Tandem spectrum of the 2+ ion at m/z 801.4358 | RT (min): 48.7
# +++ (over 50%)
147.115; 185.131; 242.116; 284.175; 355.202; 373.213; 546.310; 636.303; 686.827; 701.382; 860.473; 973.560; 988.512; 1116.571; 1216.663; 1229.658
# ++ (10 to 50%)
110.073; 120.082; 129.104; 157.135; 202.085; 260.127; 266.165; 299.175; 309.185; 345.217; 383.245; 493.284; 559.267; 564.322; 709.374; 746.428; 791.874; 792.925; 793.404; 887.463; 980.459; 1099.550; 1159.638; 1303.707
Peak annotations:
- y1 +K, 147.115
- y2 +H, 284.175
- y3 +V, 383.245
- y4 +Y, 546.310
- y6 +SI, 746.428
- y7 +N, 860.473
- y8 +I, 973.560
- y9 +W, 1159.638
- y10 +G, 1216.663
- y11 +S, 1303.707
- y12^2+ +N, 709.374
- b2 +LA, 185.131
- b3 +N, 299.175
- y1-H2O, 129.104
- y2-H2O, 266.165
- a2, 157.135
- prec-NH3^2+, 792.925
- immonium H, 110.073
Likeliest peptide: LANSGWINSIYVHK (confidence 99%)
Theoretical neutral mass: 1600.8362 Da; Error: +13.0 ppm; Matched intensity: 44%; Residues whose order the peaks leave open: L1-A2, S9-I10

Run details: Conditions of this sample: material: bacterial cells; medium: meat simulation medium; time: exponential growth phase. Proteins were cut into peptides with trypsin. Measured on Q Exactive HF-X (HCD).